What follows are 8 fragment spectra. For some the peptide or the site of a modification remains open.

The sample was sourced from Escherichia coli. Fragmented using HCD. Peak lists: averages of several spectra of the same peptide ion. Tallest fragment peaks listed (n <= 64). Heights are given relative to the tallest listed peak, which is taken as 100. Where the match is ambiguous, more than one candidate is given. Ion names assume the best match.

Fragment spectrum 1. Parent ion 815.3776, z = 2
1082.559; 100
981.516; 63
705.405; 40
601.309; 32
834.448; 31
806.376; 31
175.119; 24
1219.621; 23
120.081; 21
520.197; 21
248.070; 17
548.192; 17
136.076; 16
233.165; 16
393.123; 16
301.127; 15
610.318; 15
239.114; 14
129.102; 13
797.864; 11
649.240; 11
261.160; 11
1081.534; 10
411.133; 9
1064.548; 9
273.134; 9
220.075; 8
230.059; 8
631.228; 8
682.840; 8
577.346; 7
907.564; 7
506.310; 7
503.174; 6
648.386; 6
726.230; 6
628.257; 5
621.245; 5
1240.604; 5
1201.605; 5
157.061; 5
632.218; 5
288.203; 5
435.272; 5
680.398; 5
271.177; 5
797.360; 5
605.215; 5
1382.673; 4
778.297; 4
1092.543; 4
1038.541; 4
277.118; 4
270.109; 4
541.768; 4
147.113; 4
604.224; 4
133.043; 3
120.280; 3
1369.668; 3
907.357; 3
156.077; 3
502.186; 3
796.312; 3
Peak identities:
  175.119 y1
  288.203 y2
  435.272 y3
  506.310 y4
  577.346 y5
  648.386 y6
  705.405 y7
  834.448 y8
  981.516 y9
  1082.559 y10
  1219.621 y11
  610.318 y11++
  1382.673 y12
  248.070 b2
  411.133 b3
  548.192 b4
  649.240 b5
  796.312 b6
  271.177 y2-NH3
  1064.548 y10-H2O
  1201.605 y11-H2O
  601.309 y11-H2O++
  682.840 y12-H2O++
  230.059 b2-H2O
  393.123 b3-H2O
  631.228 b5-H2O
  778.297 b6-H2O
  133.043 a1
  220.075 a2
  520.197 a4
  621.245 a5
  806.376 precursor-H2O++
  233.165 int FL-CO
  239.114 int HT
  261.160 int FL
  273.134 int YH-CO
  277.118 int FE
  301.127 int YH
  120.081 immonium F
  136.076 immonium Y
Top hit: C[Carbamidomethyl]SYHTFEGAAAFLR - 99%
Calculated monoisotopic mass: 1628.7406 Da
Intensity explained: 84%
Backbone bonds with an ion: 12 of 13
Protein: Bacterial non-heme ferritin (ftnA, P0A998)
Position in protein: 31-44

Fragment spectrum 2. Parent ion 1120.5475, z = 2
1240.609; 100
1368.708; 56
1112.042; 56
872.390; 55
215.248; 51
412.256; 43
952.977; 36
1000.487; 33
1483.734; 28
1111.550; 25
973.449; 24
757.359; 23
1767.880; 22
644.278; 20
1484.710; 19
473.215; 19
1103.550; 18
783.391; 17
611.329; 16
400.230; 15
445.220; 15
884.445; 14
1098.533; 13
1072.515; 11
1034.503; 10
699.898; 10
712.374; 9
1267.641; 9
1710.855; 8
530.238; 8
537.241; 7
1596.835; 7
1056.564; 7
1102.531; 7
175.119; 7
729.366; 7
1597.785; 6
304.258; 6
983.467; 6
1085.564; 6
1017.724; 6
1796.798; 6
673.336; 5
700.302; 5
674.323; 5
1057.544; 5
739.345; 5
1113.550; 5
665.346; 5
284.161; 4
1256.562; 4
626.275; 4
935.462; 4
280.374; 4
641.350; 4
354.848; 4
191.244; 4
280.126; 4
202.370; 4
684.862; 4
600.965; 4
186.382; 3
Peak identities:
  175.119 y1
  400.230 y3
  611.329 y5
  712.374 y6
  973.449 y8
  1072.515 y9
  1240.609 y11
  1483.734 y13
  1710.855 y15
  1767.880 y16
  884.445 y16++
  952.977 y17++
  1034.503 y18++
  473.215 b4
  530.238 b5
  644.278 b6
  757.359 b7
  872.390 b8
  1000.487 b9
  1267.641 b12
  626.275 b6-H2O
  739.345 b7-H2O
  983.467 b9-NH3
  445.220 a4
  729.366 a7
  1111.550 precursor-H2O++
  1112.042 precursor-NH3++
Top hit: ATYHGNIDKPAVTC[Carbamidomethyl]TPNPQR - 99%
Calculated monoisotopic mass: 2239.0804 Da
Intensity explained: 62%
Backbone bonds with an ion: 14 of 19
Protein: Alkaline phosphatase (phoA, P00634)
Position in protein: 295-314

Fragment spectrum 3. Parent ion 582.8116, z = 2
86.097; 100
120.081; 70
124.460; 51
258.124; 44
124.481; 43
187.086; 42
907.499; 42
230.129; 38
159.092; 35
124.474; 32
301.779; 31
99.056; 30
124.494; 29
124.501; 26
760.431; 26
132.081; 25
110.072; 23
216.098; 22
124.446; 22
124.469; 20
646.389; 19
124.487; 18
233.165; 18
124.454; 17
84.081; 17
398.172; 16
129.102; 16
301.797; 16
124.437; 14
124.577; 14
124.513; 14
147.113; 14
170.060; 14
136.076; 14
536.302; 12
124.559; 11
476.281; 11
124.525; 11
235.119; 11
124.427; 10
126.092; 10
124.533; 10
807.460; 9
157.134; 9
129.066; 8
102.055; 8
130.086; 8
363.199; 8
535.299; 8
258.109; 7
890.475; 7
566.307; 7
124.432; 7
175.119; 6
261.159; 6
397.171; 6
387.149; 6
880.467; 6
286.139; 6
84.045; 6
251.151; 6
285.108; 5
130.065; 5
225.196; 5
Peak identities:
  175.119 y1
  363.199 y3
  476.281 y4
  646.389 y6
  760.431 y7
  907.499 y8
  258.124 b2
  890.475 y8-NH3
  230.129 a2
  86.097 immonium L/I
  120.081 immonium F
  159.092 immonium W
Top hit: AWFNGLLTSR - 99%
Calculated monoisotopic mass: 1163.6087 Da
Intensity explained: 34%
Backbone bonds with an ion: 6 of 9
Protein: Adenylate cyclase (cyaA, P00936)
Position in protein: 495-504

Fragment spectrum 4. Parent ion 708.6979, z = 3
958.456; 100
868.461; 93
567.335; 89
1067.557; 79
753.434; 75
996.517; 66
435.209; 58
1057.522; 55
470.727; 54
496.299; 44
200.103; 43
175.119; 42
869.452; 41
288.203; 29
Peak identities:
  175.119 y1
  288.203 y2
  496.299 y4
  567.335 y5
  753.434 y7
  868.461 y8
  996.517 y9
  1067.557 y10
  958.456 b9
  1057.522 b10
  435.209 b8-H2O++
  470.727 b9-H2O++
  200.103 int AQ
  869.452 y8 M+1
Top hit: DLRSGEQTAVAQDSVAAHLR - 90%
Calculated monoisotopic mass: 2123.0719 Da
Intensity explained: 100%
Backbone bonds with an ion: 9 of 19
Protein: Histidine--tRNA ligase (hisS, P60906)
Position in protein: 401-420

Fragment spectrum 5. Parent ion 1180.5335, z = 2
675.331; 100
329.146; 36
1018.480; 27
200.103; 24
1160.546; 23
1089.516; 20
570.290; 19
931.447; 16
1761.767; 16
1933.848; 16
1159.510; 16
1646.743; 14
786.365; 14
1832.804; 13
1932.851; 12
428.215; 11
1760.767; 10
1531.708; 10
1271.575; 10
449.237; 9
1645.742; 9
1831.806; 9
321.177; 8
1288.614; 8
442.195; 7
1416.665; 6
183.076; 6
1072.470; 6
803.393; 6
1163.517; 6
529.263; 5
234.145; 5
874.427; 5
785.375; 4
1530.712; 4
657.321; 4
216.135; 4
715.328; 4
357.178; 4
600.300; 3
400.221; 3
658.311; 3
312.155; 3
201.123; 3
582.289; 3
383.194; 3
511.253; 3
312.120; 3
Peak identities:
  234.145 y2
  321.177 y3
  449.237 y4
  675.331 y6
  803.393 y7
  874.427 y8
  931.447 y9
  1018.480 y10
  1089.516 y11
  1160.546 y12
  1288.614 y13
  1416.665 y14
  1531.708 y15
  1645.742 y16
  1760.767 y17
  1831.806 y18
  1932.851 y19
  200.103 b2
  329.146 b3
  428.215 b4
  529.263 b5
  600.300 b6
  715.328 b7
  216.135 y2-H2O
  657.321 y6-H2O
  658.311 y6-NH3
  785.375 y7-H2O
  786.365 y7-NH3
  183.076 b2-NH3
  312.120 b3-NH3
  511.253 b5-H2O
  582.289 b6-H2O
  400.221 a4
  201.123 int VT
  357.178 int QEV
  442.195 int PEQS
  570.290 int PEQSK
  1646.743 y16 M+1
  1761.767 y17 M+1
  1832.804 y18 M+1
  1933.848 y19 M+1
Top hit: AQEVTADNN[Deamidated]QQAASGAQPEQSKS - 55%; alternatively AQEVTADN[Deamidated]NQQAASGAQPEQSKS - 40%
Localization is not certain.
Protein: Multidrug efflux pump subunit AcrA (acrA, P0AE06)
Position in protein: 375-397

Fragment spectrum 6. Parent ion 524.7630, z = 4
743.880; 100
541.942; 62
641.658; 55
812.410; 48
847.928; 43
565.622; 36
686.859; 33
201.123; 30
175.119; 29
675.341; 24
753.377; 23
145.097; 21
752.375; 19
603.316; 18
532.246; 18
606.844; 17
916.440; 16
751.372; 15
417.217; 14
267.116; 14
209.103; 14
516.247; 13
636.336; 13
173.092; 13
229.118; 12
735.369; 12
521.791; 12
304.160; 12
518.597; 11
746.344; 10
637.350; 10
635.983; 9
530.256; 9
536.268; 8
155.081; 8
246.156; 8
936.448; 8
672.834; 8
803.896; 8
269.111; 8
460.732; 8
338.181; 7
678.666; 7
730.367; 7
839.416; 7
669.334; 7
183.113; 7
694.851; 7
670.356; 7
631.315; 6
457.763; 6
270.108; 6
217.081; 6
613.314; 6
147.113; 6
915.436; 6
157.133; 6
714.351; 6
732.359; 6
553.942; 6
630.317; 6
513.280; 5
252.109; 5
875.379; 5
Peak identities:
  175.119 y1
  304.160 y2
  457.763 y7++
  521.791 y8++
  606.844 y10++
  686.859 y11++
  173.092 b2
  513.280 y8-NH3++
  735.369 y12-H2O++
  803.896 y13-H2O++
  839.416 y14-H2O++
  155.081 b2-H2O
  270.108 b3-H2O
  145.097 a2
Top hit: ATDIAHN[Deamidated]C[Carbamidomethyl]GLQQVNRLER - 90%
Calculated monoisotopic mass: 2095.0229 Da
Intensity explained: 19%
Backbone bonds with an ion: 7 of 17
Protein: Phosphoribosylformylglycinamidine synthase (purL, P15254)
Position in protein: 91-108

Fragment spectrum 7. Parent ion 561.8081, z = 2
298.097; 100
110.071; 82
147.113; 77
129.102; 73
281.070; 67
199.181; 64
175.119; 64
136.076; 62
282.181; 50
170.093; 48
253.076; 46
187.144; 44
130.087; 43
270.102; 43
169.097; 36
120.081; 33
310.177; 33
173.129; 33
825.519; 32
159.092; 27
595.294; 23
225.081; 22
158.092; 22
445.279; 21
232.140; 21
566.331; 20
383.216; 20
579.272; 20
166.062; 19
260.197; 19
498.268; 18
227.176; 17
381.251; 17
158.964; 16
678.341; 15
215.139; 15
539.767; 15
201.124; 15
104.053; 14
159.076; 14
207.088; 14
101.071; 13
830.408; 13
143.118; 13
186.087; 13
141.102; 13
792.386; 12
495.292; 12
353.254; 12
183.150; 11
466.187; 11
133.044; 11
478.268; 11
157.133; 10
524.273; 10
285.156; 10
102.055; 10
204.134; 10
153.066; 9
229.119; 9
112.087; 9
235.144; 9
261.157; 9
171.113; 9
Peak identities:
  147.113 y1
  260.197 y2
  445.279 y4
  825.519 y8
  298.097 b2
  466.187 b4
  579.272 b5
  678.341 b6
  792.386 b7
  129.102 y1-H2O
  130.087 y1-NH3
  133.044 a1
  270.102 a2
  282.181 int PAL
  285.156 int VNA
  381.251 int PALV
  495.292 int PALVN
  566.331 int PALVNA
  110.071 immonium H
Top hit: C[Carbamidomethyl]HPALVNALK - 99%
Calculated monoisotopic mass: 1121.6015 Da
Intensity explained: 40%
Backbone bonds with an ion: 7 of 9
Protein: Acetylornithine/succinyldiaminopimelate aminotransferase (argD, P18335)
Position in protein: 59-68

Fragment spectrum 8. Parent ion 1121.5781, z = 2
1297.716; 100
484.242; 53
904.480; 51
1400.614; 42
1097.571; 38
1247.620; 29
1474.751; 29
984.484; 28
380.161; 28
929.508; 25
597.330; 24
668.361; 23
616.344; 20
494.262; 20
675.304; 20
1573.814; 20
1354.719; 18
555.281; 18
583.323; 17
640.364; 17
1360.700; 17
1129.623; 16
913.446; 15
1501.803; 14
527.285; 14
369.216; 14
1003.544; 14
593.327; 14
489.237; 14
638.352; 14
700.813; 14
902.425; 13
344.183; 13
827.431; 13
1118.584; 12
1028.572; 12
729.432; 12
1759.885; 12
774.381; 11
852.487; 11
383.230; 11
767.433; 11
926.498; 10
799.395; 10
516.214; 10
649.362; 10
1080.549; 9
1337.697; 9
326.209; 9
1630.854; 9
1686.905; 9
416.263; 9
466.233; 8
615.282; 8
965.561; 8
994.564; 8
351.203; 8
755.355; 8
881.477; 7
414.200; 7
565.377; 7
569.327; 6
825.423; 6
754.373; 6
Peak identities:
  494.262 y4
  593.327 y5
  904.480 y8
  1003.544 y9
  1118.584 y10
  1247.620 y11
  1360.700 y12
  369.216 b4
  555.281 b6
  668.361 b7
  767.433 b8
  351.203 b4-H2O
  527.285 a6
  640.364 a7
  484.242 int PLSGE
  597.330 int PLSGEI
Top hit: APLSGEIVN[Deamidated]IEDVPDVVFAEK - 99%
Calculated monoisotopic mass: 2241.1416 Da
Intensity explained: 31%
Backbone bonds with an ion: 11 of 20
Protein: PTS system glucose-specific EIIA component (crr, P69783)
Position in protein: 25-45